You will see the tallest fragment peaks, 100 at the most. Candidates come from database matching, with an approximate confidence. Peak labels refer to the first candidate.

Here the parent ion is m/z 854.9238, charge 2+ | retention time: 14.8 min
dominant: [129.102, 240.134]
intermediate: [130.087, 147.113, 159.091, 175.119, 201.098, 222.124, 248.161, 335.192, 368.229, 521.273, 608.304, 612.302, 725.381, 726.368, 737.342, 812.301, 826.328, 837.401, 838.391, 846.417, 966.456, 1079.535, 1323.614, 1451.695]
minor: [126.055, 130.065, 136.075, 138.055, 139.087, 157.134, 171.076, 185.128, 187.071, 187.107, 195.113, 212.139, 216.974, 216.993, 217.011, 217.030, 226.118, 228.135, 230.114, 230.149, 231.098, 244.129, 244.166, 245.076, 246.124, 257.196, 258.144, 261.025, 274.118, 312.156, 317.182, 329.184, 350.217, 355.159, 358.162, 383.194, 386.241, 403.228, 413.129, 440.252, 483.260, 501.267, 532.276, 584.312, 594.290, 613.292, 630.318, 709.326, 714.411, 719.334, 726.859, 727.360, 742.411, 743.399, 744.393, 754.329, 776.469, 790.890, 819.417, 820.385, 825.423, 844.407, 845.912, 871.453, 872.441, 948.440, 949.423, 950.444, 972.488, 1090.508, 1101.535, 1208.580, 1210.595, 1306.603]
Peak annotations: y(1) +K = 147.11, y(2) +T = 248.16, y(3) +S = 335.19, y(4) +W = 521.27, y(5) +S = 608.30, y(6) +E = 737.34, y(7) +T = 838.39, y(8) +Q = 966.46, y(9) +L = 1079.54, y(10) +E = 1208.58, y(11) +D = 1323.61, y(12) +K = 1451.70, b(2) +EK = 258.14, b(3) +K = 386.24, b(4) +D = 501.27, b(5) +E = 630.32, b(6) +L = 743.40, b(7) +Q = 871.45, b(8) +T = 972.49, b(9) +E = 1101.54, y(1)-H2O = 129.10, y(1)-NH3 = 130.09, y(3)-H2O = 317.18, y(6)-H2O = 719.33, y(7)-H2O = 820.39, y(8)-H2O = 948.44, y(8)-NH3 = 949.42, b(2)-H2O = 240.13, b(3)-H2O = 368.23, b(4)-H2O = 483.26, b(5)-H2O = 612.30, b(6)-H2O = 725.38, a(2) = 230.15, p-H2O 2+ = 845.91, p-NH3 2+ = 846.42, internal-QT = 230.11, internal-TE = 231.10, internal-KD = 244.13, internal-DE = 245.08, internal-SW-CO = 246.12, internal-KK = 257.20, internal-SW = 274.12, internal-DEL = 358.16, W immonium = 159.09
Ranking:
#1 EKKDELQTESWSTK (confidence 0.99)
PTMs: none
Precursor mass error: +0.9 ppm
Intensity explained: 64%
Protein match: Nibrin (Nbn, Q9R207)
Order not fixed by the main ion series: E1-K2

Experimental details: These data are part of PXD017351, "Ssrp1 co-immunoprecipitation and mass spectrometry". The sample derives from Mus musculus. The proteins had been digested by trypsin. Instrument: Q Exactive, HCD.